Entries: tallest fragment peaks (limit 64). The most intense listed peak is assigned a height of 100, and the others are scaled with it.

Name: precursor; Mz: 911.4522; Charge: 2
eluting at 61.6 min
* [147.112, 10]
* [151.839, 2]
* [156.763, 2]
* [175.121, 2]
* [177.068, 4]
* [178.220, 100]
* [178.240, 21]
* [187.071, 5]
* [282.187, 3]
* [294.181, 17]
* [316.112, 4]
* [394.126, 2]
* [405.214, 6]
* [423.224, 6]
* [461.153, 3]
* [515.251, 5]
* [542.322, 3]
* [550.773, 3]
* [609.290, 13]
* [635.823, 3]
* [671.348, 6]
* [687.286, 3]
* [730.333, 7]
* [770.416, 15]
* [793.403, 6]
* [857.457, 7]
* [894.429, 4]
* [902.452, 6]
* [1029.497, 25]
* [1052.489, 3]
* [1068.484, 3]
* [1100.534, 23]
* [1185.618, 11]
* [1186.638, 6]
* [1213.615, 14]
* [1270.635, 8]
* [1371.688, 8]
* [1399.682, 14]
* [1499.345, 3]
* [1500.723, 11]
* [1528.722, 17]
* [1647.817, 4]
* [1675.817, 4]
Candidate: [Carbamidomethyl]-RISQEVSGDALGEEFK [20%]; alternatively [Carbamidomethyl]-RLSQEVSGDALGEEFK [20%]; alternatively RISQE[Carbamidomethyl]VSGDALGEEFK [10%]
Matched peaks (best match): 147.11 is y1, 187.07 is internal DA, 294.18 is y2, 316.11 is internal GEE, 405.21 is y3-H2O, 423.22 is y3, 515.25 is b9++, 550.77 is b10++, 609.29 is y5, 635.82 is b12++, 671.35 is b5, 770.42 is b6, 793.40 is y7, 902.45 is p-H2O++, 1029.50 is b9, 1052.49 is y10, 1100.53 is b10, 1185.62 is a11, 1213.62 is b11, 1270.64 is b12, 1371.69 is a13, 1399.68 is b13, 1500.72 is a14, 1528.72 is b14

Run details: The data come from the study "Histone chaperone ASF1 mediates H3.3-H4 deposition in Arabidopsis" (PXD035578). The sample is from Arabidopsis thaliana. Recorded for this sample: strain: Col-0; method: IP-MS, 140 min gradient, Orbitrap. Proteins were subjected to digestion with trypsin. These are HCD spectra.